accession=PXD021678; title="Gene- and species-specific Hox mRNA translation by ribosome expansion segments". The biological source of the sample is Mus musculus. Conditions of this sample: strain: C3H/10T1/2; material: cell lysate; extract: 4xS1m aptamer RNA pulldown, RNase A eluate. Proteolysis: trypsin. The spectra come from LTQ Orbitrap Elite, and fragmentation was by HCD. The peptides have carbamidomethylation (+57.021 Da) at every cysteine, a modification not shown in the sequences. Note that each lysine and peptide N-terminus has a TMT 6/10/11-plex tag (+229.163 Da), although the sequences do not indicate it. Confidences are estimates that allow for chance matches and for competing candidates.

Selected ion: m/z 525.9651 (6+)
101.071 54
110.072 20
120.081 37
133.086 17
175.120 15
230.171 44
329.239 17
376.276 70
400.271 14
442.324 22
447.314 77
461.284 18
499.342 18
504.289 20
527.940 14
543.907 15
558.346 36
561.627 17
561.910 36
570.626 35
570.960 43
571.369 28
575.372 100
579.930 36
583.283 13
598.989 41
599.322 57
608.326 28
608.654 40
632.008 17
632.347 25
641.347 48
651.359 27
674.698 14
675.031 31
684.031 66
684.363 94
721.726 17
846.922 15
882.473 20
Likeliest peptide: AVVHMDERREEQIVQLLNSVQAK (near certain, 99%)
Theoretical neutral mass: 3149.7385 Da
Precursor error: +2.7 ppm
Share of listed intensity explained: 60%
Cleavages seen: 12 of 22
Protein match: ATP-dependent DNA/RNA helicase DHX36 (Dhx36, Q8VHK9)
Observed mass: 3149.747 Da
Residues the ladder does not order: A1-V2, H4-D6, E7-E11, L17-V20
Peaks accounted for:
y1 376.276
y2 447.314
y3 575.372
b2 400.271
b3 499.342
b6 882.473
b11^3 527.940
b12^3 570.626
b13^3 608.326
b14^3 641.347
b15^3 684.031
b16^3 721.726
y3-17 558.346
b12-17^2 846.922
Imm-Q 101.071
Imm-H 110.072
tag ion 230.171
b12^3 13C 570.960
b15^3 13C 684.363